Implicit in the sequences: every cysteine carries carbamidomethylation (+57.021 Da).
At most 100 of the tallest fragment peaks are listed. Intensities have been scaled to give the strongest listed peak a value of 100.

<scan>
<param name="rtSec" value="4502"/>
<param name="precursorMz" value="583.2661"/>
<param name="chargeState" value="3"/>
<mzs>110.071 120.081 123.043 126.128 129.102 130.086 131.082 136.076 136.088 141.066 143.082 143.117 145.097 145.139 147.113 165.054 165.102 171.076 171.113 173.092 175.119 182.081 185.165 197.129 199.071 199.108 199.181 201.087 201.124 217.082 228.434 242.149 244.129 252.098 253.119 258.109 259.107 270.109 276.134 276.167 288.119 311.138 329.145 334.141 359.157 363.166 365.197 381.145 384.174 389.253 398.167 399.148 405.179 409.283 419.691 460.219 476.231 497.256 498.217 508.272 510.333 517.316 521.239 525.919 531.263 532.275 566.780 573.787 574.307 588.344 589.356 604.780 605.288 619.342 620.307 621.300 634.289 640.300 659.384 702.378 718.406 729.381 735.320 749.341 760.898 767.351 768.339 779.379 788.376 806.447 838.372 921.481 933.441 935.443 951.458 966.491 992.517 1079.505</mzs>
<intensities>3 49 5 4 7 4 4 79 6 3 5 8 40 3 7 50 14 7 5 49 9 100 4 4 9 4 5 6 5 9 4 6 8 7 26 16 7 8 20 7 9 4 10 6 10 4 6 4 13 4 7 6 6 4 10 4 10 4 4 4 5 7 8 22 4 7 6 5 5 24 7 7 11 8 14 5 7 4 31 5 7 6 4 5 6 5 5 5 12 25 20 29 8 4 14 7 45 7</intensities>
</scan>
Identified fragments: y1 = 182.081; y2 = 253.119; b2 = 276.134; b3 = 363.166; b5 = 521.239; b6 = 620.307; b7 = 767.351; b8 = 838.372; b9 = 951.458; b10 = 1079.505; b2-NH3 = 259.107; b7-H2O = 749.341; b9-H2O = 933.441; int. EAS-H2O = 270.109; int. EAS = 288.119; int. QEA = 329.145; int. ASEA = 359.157; int. SAVM[Oxidation] = 405.179; int. M[Oxidation]ALQ = 460.219; imm(F) = 120.081; imm(Y) = 136.076
Assignment: FQSSAVM[Oxidation]ALQEASEAY
Estimated confidence: 0.99
PTMs: oxidation on M7; Theoretical neutral mass: 1746.7771 Da; Precursor error: -0.3 ppm; Bond coverage: 10 of 15; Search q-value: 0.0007; Taxon: Rattus norvegicus; Neutral mass: 1746.776 Da; Termini: one end was not made by the enzyme; Residues the ladder does not order: F1-Q2, S4-A5, E11-E14

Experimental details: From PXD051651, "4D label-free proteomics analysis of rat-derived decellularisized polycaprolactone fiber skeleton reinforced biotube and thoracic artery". Material from Rattus norvegicus was analysed. The sample: material: decellularized polycaprolactone fiber reinforced biotube. The sample was digested using trypsin. Run on Orbitrap Fusion, fragmented with HCD.